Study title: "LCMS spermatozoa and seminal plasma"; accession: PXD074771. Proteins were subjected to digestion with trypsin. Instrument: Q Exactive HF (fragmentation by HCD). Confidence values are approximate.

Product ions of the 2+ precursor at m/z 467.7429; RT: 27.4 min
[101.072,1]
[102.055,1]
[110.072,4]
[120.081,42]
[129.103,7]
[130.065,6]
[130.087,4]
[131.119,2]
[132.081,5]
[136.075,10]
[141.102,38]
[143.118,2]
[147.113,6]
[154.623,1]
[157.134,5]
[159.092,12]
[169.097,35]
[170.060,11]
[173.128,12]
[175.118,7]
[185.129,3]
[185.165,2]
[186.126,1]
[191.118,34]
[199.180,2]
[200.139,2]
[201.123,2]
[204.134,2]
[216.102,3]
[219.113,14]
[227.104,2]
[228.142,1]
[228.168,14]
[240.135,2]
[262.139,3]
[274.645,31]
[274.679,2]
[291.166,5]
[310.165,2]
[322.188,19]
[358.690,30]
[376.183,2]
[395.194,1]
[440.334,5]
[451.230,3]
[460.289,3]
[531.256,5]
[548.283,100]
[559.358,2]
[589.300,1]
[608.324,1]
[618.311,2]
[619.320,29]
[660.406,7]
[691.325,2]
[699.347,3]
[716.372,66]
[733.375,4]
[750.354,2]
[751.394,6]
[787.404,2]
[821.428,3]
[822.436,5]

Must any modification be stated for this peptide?
Nope.

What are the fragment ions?
| m/z | ion |
|---|---|
| 175.118 | y_1 +R |
| 322.188 | y_2 +F |
| 451.230 | y_3 +E |
| 548.283 | y_4 +P |
| 274.645 | y_4++ |
| 619.320 | y_5 +A |
| 310.165 | y_5++ |
| 716.372 | y_6 +P |
| 358.690 | y_6++ |
| 787.404 | y_7 +A |
| 219.113 | b_2 +FA |
| 531.256 | y_4-NH3 |
| 699.347 | y_6-NH3 |
| 191.118 | a_2 |
| 141.102 | int. AP-CO |
| 169.097 | int. AP |
| 227.104 | int. PE |
| 240.135 | int. APA |
| 395.194 | int. PAPE |
| 102.055 | imm(E) |
| 120.081 | imm(F) |

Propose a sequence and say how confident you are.
FAPAPEFR, confident, 99%

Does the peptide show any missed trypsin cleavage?
No missed cleavages.

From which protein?
Kazal-like domain-containing protein (LOC106781639, A0A9L0SPG5), residues 26 to 33.

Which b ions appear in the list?
b2.